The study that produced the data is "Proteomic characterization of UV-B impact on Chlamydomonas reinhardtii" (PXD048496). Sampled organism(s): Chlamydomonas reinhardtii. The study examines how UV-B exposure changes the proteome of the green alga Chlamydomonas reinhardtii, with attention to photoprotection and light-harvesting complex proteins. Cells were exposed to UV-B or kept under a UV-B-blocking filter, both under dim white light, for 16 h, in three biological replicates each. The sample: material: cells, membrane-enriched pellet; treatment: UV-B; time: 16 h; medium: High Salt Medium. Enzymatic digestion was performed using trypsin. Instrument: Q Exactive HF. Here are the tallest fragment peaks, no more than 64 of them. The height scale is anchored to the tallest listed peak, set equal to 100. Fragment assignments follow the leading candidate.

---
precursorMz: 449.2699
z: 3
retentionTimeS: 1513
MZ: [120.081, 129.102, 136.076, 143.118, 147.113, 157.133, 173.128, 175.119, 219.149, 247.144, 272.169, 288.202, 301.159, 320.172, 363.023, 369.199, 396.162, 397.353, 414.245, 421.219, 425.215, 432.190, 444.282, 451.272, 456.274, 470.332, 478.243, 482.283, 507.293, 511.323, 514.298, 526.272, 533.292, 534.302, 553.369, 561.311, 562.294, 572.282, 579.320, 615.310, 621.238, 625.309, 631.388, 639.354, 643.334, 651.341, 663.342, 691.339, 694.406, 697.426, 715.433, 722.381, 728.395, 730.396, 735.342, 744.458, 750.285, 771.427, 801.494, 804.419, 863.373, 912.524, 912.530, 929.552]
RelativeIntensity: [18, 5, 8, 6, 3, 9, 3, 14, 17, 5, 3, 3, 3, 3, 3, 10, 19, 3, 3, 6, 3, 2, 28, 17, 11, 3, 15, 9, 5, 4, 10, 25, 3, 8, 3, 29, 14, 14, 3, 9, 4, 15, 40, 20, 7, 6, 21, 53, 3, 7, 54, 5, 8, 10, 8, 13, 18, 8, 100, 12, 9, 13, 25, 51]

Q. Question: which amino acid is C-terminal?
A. R, that is, arginine.

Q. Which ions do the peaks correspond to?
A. y7 (801.494), y8 (929.552), y5 (631.388), Imm-F (120.081), a2 (219.149), y1 (175.119), y8-NH3 (912.524), y8-H2O++ (456.274), b2 (247.144)

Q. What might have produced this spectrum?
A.
  FVAVQGITNIKR - 0.99